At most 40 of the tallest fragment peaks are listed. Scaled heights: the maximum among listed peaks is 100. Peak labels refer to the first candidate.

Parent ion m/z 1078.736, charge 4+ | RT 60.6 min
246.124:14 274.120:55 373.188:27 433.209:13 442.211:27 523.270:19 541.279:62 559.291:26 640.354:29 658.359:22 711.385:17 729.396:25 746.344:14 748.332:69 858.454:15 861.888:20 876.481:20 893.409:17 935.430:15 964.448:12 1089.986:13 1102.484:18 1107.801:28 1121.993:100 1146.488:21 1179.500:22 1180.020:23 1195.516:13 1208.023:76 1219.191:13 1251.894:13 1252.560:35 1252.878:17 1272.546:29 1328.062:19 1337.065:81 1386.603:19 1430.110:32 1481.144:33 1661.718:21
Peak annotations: 746.344 [y_12^2] | 861.888 [y_15^2 +SGS] | 935.430 [y_16^2 +F] | 1121.993 [y_19^2 +PM[Oxidation]E] | 748.332 [y_19^3] | 1179.500 [y_20^2 +D] | 1208.023 [y_21^2 +G] | 1272.546 [y_22^2 +E] | 1337.065 [y_23^2 +E] | 1386.603 [y_24^2 +V] | 1430.110 [y_25^2 +S] | 1107.801 [y_29^3] | 1251.894 [y_33^3] | 274.120 [b_2 +SW] | 373.188 [b_3 +V] | 559.291 [b_5 +SV] | 658.359 [b_6 +V] | 729.396 [b_7 +A] | 1328.062 [y_23-H2O^2] | 442.211 [b_4-H2O] | 541.279 [b_5-H2O] | 640.354 [b_6-H2O] | 711.385 [b_7-H2O] | 858.454 [b_8-H2O] | 246.124 [a_2] | 433.209 [internal-VAFD]
Call: SWVSVVAFDPYTTSVEEGDPM[Oxidation]EFSGSDEDFQDLLHFGR [good, 90%]
PTMs: oxidation on M21 | Formula: C192H271N45O67S | Backbone bonds with an ion: 16 of 37 | Measured neutral mass: 4310.915 Da | Residues the ladder does not order: S1-W2, S4-V5, F8-D9, P10-T13, P20-E22, S24-S26, D27-R38

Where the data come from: Taxon: Homo sapiens. Enzyme: trypsin. The data were collected using HCD fragmentation.